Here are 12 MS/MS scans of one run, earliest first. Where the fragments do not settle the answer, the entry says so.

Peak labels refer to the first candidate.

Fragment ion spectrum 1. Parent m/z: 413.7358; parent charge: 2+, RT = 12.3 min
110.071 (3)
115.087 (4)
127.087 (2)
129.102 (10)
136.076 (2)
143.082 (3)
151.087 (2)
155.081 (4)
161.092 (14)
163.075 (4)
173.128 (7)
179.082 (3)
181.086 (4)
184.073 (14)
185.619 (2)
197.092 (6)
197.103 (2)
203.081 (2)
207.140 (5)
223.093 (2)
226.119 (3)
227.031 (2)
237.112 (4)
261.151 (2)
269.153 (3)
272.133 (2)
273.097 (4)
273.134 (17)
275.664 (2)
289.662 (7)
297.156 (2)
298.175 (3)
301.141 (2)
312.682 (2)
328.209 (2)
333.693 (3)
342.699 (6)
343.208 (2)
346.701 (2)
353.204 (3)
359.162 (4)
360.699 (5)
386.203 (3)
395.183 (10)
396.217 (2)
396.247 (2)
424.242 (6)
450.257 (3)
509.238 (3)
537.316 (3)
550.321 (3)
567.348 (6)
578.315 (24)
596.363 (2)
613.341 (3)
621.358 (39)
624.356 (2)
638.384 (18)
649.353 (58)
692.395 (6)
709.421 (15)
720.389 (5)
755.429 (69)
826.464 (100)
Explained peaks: 161.092 = y2 +AA; 386.203 = y5 +PGA; 613.341 = y7 +RA; 298.175 = b6^2; 333.693 = b7^2 +A; 143.082 = y2-H2O; 197.103 = b2-NH3; 353.204 = b3-NH3; 424.242 = b4-NH3; 261.151 = b5-NH3^2; 578.315 = b6-NH3; 289.662 = b6-NH3^2; 649.353 = b7-NH3; 720.389 = b8-NH3; 360.699 = b8-NH3^2; 826.464 = prec; 226.119 = internal APG; 297.156 = internal APGA
Sequences that fit:
- GRRAPGAAA (prob. 0.99)
PTMs: none
Elemental formula: C33H59N15O10
Explained intensity: 44%
Organism: Homo sapiens

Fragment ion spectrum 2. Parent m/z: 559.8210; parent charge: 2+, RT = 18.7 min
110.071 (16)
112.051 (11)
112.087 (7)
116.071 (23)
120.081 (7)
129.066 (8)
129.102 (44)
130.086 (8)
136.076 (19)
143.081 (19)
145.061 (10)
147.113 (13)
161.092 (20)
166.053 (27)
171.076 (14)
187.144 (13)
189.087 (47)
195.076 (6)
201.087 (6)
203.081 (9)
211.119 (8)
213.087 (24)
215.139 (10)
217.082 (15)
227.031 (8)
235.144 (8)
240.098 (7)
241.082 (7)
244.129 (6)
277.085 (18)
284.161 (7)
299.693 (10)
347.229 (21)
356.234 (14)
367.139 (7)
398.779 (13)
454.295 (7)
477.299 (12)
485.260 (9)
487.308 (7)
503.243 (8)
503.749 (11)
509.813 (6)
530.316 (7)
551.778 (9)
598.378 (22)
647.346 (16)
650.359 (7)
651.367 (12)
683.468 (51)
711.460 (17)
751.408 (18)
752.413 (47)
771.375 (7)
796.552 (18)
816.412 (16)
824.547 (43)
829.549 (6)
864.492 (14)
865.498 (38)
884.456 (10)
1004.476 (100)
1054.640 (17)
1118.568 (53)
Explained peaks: 166.053 = y1 +M(ox); 598.378 = b5; 299.693 = b5^2; 711.460 = b6 +I; 824.547 = b7 +L; 477.299 = b8^2 +E; 277.085 = y2-H2O; 211.119 = b2-NH3; 347.229 = b6-H2O^2; 683.468 = a6; 796.552 = a7; 112.087 = R-NH3 immonium
Sequences that fit:
- ARKNKILEM(ox) (prob. 0.99)
PTMs: oxidation on M9
Elemental formula: C47H87N15O14S
Explained intensity: 23%
Organism: Homo sapiens

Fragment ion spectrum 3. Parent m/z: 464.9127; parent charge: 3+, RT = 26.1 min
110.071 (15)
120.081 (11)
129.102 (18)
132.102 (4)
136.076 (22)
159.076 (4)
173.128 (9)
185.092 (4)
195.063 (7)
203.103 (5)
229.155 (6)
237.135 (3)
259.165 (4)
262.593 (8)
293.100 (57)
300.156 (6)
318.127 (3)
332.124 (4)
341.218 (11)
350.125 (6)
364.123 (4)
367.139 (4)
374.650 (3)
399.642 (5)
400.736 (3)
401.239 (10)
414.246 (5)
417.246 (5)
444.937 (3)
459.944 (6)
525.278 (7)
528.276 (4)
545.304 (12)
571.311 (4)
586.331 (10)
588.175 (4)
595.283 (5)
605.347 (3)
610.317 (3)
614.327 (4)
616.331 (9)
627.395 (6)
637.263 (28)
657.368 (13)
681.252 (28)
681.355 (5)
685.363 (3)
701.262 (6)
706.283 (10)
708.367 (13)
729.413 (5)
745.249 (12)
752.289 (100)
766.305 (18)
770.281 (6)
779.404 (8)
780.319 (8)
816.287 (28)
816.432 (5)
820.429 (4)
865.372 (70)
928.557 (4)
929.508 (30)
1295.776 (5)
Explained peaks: 132.102 = y1 +L; 417.246 = y3 +ER; 545.304 = y4 +Q; 708.367 = y5 +Y; 779.404 = y6 +A; 414.246 = b3 +REK; 614.327 = b5 +EA; 685.363 = b6 +A; 528.276 = y4-NH3; 525.278 = b4-H2O; 586.331 = a5; 657.368 = a6; 136.076 = Y immonium
Sequences that fit:
- REKEAAYQERL (prob. 0.90)
PTMs: none
Elemental formula: C59H97N19O20
Explained intensity: 15%
Organism: Homo sapiens

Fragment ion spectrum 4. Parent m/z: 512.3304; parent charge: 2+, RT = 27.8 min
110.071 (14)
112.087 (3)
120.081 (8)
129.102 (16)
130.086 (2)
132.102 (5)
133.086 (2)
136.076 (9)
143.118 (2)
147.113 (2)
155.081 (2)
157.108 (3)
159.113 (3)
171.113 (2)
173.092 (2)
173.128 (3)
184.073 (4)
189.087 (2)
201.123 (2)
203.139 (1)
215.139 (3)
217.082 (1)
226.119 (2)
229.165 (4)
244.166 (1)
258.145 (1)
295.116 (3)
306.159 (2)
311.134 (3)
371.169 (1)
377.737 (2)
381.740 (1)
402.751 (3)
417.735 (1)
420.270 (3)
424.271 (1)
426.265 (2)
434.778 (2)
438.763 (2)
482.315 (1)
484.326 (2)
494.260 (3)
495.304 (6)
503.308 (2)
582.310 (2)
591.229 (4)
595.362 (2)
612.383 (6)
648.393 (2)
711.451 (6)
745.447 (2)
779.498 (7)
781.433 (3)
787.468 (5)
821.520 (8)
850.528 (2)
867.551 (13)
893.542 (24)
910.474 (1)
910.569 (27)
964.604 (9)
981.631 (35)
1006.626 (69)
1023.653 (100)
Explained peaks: 132.102 = y1 +L; 203.139 = y2 +A; 612.383 = y6; 711.451 = y7 +V; 867.551 = y8 +R; 821.520 = b7; 850.528 = y8-NH3; 648.393 = b6-NH3; 402.751 = b7-NH3^2; 1023.653 = prec; 112.087 = R-NH3 immonium
Sequences that fit:
- RRVPGVRAL (prob. 0.90)
PTMs: none
Elemental formula: C44H82N18O10
Explained intensity: 32%
Organism: Homo sapiens

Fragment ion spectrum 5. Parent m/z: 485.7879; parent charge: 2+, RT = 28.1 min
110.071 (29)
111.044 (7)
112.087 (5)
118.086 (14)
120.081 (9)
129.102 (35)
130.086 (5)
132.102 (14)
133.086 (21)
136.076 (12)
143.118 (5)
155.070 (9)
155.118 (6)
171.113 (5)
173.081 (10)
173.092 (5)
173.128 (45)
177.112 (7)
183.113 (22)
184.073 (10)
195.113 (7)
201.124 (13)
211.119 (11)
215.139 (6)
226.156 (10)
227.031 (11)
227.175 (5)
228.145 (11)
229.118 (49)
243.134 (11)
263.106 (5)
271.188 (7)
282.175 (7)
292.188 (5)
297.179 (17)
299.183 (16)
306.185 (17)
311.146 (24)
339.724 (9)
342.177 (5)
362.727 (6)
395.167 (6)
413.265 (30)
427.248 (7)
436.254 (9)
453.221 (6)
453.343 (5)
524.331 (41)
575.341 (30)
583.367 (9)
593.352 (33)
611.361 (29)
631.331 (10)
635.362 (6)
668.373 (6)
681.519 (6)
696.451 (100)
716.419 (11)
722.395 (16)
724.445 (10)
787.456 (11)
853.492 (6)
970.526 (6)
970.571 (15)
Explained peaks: 118.086 = y1 +V; 575.341 = y5; 228.145 = b2 +AR; 299.183 = b3 +A; 524.331 = b5 +PK; 611.361 = b6 +S; 306.185 = b6^2; 724.445 = b7 +I; 362.727 = b7^2; 853.492 = b8 +E; 427.248 = b8^2; 229.118 = y2-H2O; 211.119 = b2-NH3; 593.352 = b6-H2O; 297.179 = b6-H2O^2; 271.188 = a3; 583.367 = a6; 696.451 = a7; 970.571 = prec; 112.087 = R-NH3 immonium
Sequences that fit:
- ARAPKSIEV (prob. 0.99)
PTMs: none
Elemental formula: C42H75N13O13
Explained intensity: 46%
Organism: Homo sapiens

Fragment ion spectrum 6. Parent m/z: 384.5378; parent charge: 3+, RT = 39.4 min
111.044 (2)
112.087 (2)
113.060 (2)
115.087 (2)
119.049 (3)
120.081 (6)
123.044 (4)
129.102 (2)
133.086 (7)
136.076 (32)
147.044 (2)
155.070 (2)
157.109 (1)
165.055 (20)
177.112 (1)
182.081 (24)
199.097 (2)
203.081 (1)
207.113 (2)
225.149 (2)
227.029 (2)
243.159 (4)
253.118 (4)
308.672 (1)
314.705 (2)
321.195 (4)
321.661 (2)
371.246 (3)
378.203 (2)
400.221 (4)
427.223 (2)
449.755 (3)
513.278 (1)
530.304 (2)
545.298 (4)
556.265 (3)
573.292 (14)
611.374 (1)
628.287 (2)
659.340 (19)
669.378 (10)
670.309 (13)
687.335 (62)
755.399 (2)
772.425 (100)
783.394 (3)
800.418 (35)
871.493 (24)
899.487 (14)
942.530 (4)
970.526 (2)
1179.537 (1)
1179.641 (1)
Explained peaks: 182.081 = y1 +Y; 253.118 = y2 +A; 157.109 = b2^2 +RR; 573.292 = b4 +ME; 687.335 = b5 +N; 800.418 = b6 +L; 899.487 = b7 +V; 970.526 = b8 +A; 427.223 = b3-NH3; 556.265 = b4-NH3; 670.309 = b5-NH3; 783.394 = b6-NH3; 545.298 = a4; 659.340 = a5; 772.425 = a6; 871.493 = a7; 942.530 = a8; 112.087 = R-NH3 immonium; 136.076 = Y immonium
Sequences that fit:
- RRMENLVAY (prob. 0.99)
PTMs: none
Elemental formula: C49H82N16O14S
Explained intensity: 77%

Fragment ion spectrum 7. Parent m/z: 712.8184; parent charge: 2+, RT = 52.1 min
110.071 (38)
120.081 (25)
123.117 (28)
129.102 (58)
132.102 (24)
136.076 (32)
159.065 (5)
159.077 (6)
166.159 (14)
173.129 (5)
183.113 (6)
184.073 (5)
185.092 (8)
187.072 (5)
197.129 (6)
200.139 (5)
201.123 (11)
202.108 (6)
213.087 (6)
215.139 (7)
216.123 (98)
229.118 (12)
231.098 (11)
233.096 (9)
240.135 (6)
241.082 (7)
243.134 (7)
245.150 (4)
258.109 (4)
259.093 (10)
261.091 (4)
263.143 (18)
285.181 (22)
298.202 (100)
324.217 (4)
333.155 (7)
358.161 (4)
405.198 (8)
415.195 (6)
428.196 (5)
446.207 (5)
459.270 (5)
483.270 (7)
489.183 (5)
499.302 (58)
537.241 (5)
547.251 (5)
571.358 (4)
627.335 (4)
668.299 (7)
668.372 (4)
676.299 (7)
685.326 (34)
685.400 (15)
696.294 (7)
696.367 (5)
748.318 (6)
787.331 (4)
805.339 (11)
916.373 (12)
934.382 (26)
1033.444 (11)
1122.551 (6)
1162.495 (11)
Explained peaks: 132.102 = y1 +L; 263.143 = y2 +M; 187.072 = b2 +GE; 446.207 = b4 +KM; 547.251 = b5 +T; 676.299 = b6 +E; 805.339 = b7 +E; 934.382 = b8 +E; 1033.444 = b9 +V; 1162.495 = b10 +E; 428.196 = b4-H2O; 787.331 = b7-H2O; 916.373 = b8-H2O; 159.077 = a2
Sequences that fit:
- GEKMTEEEVEML (prob. 0.99)
PTMs: none
Elemental formula: C58H97N13O24S2
Explained intensity: 16%
Organism: Homo sapiens

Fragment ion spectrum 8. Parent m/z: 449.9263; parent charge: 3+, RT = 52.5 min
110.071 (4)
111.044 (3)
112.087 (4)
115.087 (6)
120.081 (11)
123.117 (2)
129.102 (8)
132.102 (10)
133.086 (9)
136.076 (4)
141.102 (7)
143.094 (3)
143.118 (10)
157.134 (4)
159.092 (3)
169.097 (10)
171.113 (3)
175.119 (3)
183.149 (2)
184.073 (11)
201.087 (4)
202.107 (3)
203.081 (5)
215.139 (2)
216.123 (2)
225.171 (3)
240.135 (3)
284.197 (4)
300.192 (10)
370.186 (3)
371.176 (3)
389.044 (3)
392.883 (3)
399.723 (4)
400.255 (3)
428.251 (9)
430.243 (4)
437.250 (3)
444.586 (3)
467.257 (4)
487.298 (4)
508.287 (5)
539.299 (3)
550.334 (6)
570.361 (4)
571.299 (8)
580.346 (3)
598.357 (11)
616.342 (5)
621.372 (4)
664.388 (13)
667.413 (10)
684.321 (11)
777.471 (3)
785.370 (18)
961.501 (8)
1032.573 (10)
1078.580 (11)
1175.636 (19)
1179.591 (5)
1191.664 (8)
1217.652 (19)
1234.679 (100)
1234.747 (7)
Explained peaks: no ion series assigned
Sequences that fit: no reliable match

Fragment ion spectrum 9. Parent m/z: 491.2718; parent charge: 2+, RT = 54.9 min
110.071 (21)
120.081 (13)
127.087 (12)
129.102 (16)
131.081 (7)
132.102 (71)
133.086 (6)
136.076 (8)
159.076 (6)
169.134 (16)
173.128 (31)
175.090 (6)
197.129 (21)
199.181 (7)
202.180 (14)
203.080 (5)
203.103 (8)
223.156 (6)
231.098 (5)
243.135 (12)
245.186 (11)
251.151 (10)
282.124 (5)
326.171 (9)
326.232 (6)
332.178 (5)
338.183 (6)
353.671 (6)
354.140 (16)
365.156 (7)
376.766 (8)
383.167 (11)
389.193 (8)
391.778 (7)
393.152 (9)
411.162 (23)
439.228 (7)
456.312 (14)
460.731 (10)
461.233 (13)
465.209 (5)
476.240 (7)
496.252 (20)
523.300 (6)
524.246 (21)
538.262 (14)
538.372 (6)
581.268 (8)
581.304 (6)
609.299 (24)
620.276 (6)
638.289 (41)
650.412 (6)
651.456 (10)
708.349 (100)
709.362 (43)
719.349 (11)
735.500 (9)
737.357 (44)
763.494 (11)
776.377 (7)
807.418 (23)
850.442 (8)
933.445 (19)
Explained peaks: 132.102 = y1 +L; 245.186 = y2 +L; 411.162 = b4; 524.246 = b5 +I; 581.268 = b6 +G; 638.289 = b7 +G; 737.357 = b8 +V; 850.442 = b9 +L; 393.152 = b4-H2O; 620.276 = b7-H2O; 719.349 = b8-H2O; 159.076 = a2; 383.167 = a4; 496.252 = a5; 709.362 = a8; 338.183 = internal SHI; 354.140 = internal ESH; 110.071 = H immonium
Sequences that fit:
- GESHIGGVLL (prob. 0.99)
PTMs: none
Elemental formula: C43H72N12O14
Explained intensity: 40%
Organism: Homo sapiens

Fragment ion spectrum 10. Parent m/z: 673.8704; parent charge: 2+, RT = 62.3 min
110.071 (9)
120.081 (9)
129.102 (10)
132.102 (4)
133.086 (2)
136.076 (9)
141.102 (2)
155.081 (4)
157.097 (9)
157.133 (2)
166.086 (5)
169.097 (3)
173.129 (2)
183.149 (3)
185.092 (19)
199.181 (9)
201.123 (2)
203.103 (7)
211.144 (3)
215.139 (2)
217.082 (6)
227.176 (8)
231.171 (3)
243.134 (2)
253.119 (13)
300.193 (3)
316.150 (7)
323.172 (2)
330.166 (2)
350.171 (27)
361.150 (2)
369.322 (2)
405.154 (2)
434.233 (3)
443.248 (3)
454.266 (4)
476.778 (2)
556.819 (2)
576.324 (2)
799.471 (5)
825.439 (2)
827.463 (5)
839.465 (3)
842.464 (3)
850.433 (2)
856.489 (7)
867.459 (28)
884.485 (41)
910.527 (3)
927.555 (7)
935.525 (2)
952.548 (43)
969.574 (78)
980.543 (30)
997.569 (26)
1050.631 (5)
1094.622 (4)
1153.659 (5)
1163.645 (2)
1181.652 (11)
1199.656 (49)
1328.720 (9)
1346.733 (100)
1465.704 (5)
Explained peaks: 166.086 = y1 +F; 253.119 = y2 +S; 350.171 = y3 +P; 827.463 = b7; 884.485 = b8 +G; 997.569 = b9 +L; 1094.622 = b10 +P; 1181.652 = b11 +S; 867.459 = b8-NH3; 434.233 = b8-NH3^2; 980.543 = b9-NH3; 1163.645 = b11-H2O; 799.471 = a7; 856.489 = a8; 969.574 = a9; 1153.659 = a11; 1346.733 = prec; 120.081 = F immonium
Sequences that fit:
- RRWLGSAGLPSF (prob. 0.90)
PTMs: none
Elemental formula: C62H95N19O15
Explained intensity: 58%
Organism: Homo sapiens

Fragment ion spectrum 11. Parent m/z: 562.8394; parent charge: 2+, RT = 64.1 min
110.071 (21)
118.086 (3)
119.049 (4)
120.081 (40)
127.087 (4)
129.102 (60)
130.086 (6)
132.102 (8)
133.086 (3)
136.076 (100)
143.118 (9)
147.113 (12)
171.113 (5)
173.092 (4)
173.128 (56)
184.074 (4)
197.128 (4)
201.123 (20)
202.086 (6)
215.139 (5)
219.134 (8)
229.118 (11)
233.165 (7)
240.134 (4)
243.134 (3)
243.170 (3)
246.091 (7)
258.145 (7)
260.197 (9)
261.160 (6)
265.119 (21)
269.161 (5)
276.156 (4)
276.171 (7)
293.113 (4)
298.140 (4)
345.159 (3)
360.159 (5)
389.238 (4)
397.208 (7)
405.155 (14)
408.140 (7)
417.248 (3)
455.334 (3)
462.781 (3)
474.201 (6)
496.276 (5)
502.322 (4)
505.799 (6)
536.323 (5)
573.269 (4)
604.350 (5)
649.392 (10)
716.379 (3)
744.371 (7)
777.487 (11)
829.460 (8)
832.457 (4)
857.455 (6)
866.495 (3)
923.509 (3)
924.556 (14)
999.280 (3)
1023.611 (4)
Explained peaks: 147.113 = y1 +K; 276.156 = y2 +E; 389.238 = y3 +L; 502.322 = y4 +L; 649.392 = y5 +F; 777.487 = y6 +K; 924.556 = y7 +F; 462.781 = y7^2; 201.123 = b2 +TV; 129.102 = y1-H2O; 130.086 = y1-NH3; 258.145 = y2-H2O; 173.128 = a2; 536.323 = internal FKFL; 120.081 = F immonium
Sequences that fit:
- TVFKFLLEK (prob. 0.99)
PTMs: none
Elemental formula: C56H89N11O13
Explained intensity: 40%
Organism: Homo sapiens

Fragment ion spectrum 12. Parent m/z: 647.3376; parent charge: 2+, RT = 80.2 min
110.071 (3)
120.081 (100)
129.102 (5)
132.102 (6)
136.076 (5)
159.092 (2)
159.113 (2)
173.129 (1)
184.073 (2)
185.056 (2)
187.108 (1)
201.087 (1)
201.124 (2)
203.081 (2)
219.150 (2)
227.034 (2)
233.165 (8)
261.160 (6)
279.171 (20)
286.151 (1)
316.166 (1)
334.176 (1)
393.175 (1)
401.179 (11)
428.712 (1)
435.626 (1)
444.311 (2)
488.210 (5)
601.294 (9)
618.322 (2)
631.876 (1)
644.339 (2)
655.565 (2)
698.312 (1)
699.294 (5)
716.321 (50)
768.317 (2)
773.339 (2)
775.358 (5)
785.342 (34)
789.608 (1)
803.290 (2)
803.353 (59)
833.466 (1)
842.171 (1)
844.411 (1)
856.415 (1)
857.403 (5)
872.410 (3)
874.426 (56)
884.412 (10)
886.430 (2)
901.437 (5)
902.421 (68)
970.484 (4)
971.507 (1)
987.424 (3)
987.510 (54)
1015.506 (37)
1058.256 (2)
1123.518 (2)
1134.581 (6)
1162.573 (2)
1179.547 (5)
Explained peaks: 132.102 = y1 +L; 279.171 = y2 +F; 286.151 = b2 +RE; 401.179 = b3 +D; 488.210 = b4 +S; 601.294 = b5 +L; 716.321 = b6 +D; 803.353 = b7 +S; 902.421 = b8 +V; 1015.506 = b9 +L; 1162.573 = b10 +F; 261.160 = y2-H2O; 698.312 = b6-H2O; 699.294 = b6-NH3; 785.342 = b7-H2O; 393.175 = b7-H2O^2; 884.412 = b8-H2O; 775.358 = a7; 874.426 = a8; 987.510 = a9; 1134.581 = a10; 159.113 = internal SV-CO; 173.129 = internal SL-CO; 187.108 = internal SV; 201.124 = internal SL; 120.081 = F immonium
Sequences that fit:
- REDSLDSVLFL (prob. 0.99)
PTMs: none
Elemental formula: C57H92N14O20
Explained intensity: 86%

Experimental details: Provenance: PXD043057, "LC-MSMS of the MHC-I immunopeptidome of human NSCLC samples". Sample: Homo sapiens. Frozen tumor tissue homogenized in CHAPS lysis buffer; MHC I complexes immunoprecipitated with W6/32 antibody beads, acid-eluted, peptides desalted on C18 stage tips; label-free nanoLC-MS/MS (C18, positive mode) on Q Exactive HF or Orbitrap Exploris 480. Experimental condition: material: lung tumor tissue; clinical group: non-small cell lung carcinoma; extract: MHC class I immunoprecipitation (W6/32), eluted peptides. The peptides were measured without protease digestion.